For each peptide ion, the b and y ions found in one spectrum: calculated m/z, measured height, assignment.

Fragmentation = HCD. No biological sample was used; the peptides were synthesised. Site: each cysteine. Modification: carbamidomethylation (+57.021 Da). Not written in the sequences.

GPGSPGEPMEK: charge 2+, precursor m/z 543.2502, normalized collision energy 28
(147.113, 30) y1,(155.081, 110) b2,(212.103, 60) b3,(276.155, 20) y2,(299.135, 390) b4,(394.186, 100) y7 2+,(437.702, 20) y8 2+,(504.249, 180) y4,
(514.740, 90) y10 2+,(582.252, 30) b7,(633.291, 10) y5,(690.313, 60) y6,(787.365, 999) y7,(874.398, 60) y8,(931.419, 180) y9,(939.388, 20) b10

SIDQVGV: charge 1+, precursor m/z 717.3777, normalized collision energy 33
(201.123, 999) b2,(274.176, 120) y3,(316.150, 440) b3,(444.209, 899) b4,(543.277, 280) b5

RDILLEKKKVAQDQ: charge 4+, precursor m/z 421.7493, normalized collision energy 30
(147.076, 440) y1,(262.103, 50) y2,(272.135, 430) b2,(385.219, 979) b3,(432.278, 90) b11 3+,(474.965, 230) b12 3+,(498.303, 769) b4,(498.814, 70) b8 2+,
(513.307, 999) b13 3+,(593.843, 100) y10 2+,(611.388, 220) b5,(612.395, 170) b10 2+,(647.914, 60) b11 2+,(711.943, 90) b12 2+,(740.430, 270) b6,(868.525, 50) b7

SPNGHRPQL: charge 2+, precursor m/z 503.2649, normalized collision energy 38
(132.102, 40) y1,(185.092, 220) b2,(260.160, 40) y2,(299.135, 20) b3,(325.690, 90) y5 2+,(354.201, 60) y6 2+,(356.156, 40) b4,(357.213, 200) y3,
(373.688, 20) b7 2+,(411.222, 160) y7 2+,(437.718, 50) b8 2+,(459.749, 310) y8 2+,(493.215, 20) b5,(513.314, 230) y4,(649.316, 70) b6,(650.373, 330) y5,
(707.395, 909) y6,(821.438, 999) y7,(918.490, 50) y8

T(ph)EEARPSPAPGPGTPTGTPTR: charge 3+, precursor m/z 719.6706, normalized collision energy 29
(175.119, 60) y1,(365.198, 270) y7 2+,(373.219, 80) y3,(415.722, 40) y8 2+,(492.759, 320) y10 2+,(521.270, 70) y11 2+,(531.289, 90) y5,(569.796, 849) y12 2+,
(632.336, 110) y6,(729.389, 999) y7,(823.934, 60) y17 2+,(830.437, 80) y8,(859.453, 70) y18 2+,(887.458, 130) y9,(923.974, 80) y19 2+,(984.511, 220) y10,
(988.495, 80) y20 2+,(1019.419, 260) b9,(1041.532, 210) y11,(1138.585, 110) y12,(1173.494, 70) b11

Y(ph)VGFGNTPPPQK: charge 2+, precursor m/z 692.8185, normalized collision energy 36
(147.113, 60) y1,(275.171, 20) y2,(343.105, 250) b2,(372.224, 260) y3,(400.127, 140) b3,(469.277, 539) y4,(566.330, 999) y5,(667.377, 70) y6,
(781.420, 20) y7,(838.442, 230) y8,(985.510, 50) y9,(1042.532, 240) y10

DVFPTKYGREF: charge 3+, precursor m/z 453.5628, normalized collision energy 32
(166.086, 260) y1,(215.103, 260) b2,(226.119, 20) y3 2+,(400.208, 130) y6 2+,(426.219, 50) b7 2+,(450.732, 140) y7 2+,(451.230, 110) y3,(499.259, 999) y8 2+,
(508.251, 320) y4,(572.793, 280) y9 2+,(671.315, 909) y5,(799.410, 500) y6,(900.457, 659) y7,(997.510, 110) y8

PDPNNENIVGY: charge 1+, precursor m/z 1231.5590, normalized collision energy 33
(213.087, 170) b2,(239.103, 30) y2,(310.140, 20) b3,(338.171, 40) y3,(424.183, 190) b4,(538.226, 290) b5,(667.268, 999) b6,(781.311, 929) b7,
(894.395, 779) b8,(993.464, 260) b9,(1019.479, 250) y9,(1050.485, 50) b10

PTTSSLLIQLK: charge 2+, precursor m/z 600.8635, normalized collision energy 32
(147.113, 150) y1,(199.108, 529) b2,(260.197, 190) y2,(300.155, 70) b3,(387.187, 50) b4,(388.255, 360) y3,(474.219, 30) b5,(501.340, 350) y4,
(587.304, 90) b6,(614.424, 300) y5,(700.388, 170) b7,(727.508, 190) y6,(813.472, 50) b8,(814.540, 320) y7,(901.572, 490) y8,(941.530, 40) b9,
(1002.619, 999) y9,(1103.667, 639) y10

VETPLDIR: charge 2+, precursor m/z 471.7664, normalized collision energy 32
(175.119, 100) y1,(229.118, 719) b2,(288.203, 999) y2,(307.187, 370) y5 2+,(330.166, 90) b3,(357.711, 80) y6 2+,(403.230, 150) y3,(427.219, 40) b4,
(516.314, 180) y4,(613.367, 879) y5,(714.414, 669) y6,(843.457, 200) y7

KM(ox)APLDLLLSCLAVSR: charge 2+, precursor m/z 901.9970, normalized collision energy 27
(175.119, 190) y1,(262.151, 210) y2,(276.138, 170) b2,(347.175, 290) b3,(361.219, 80) y3,(432.257, 80) y4,(557.312, 70) b5,(672.339, 260) b6,
(680.387, 70) y12 2+,(705.371, 140) y6,(728.913, 240) y13 2+,(764.432, 200) y14 2+,(785.423, 100) b7,(792.403, 430) y7,(837.950, 100) y15 2+,(898.507, 130) b8,
(905.487, 440) y8,(1011.591, 130) b9,(1018.571, 390) y9,(1131.655, 539) y10,(1246.682, 190) y11,(1359.766, 80) y12,(1442.775, 60) b13,(1456.819, 999) y13,
(1527.856, 509) y14,(1674.892, 80) y15

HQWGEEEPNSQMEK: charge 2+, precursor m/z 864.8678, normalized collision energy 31
(147.113, 150) y1,(266.125, 999) b2,(276.155, 130) y2,(407.196, 130) y3,(452.204, 160) b3,(535.254, 60) y4,(597.744, 30) b10 2+,(622.286, 130) y5,
(638.268, 90) b5,(639.269, 40) y11 2+,(736.329, 50) y6,(767.311, 90) b6,(833.382, 629) y7,(896.353, 380) b7,(962.425, 100) y8,(1091.467, 110) y9,
(1277.531, 280) y11,(1322.540, 60) b11,(1463.611, 450) y12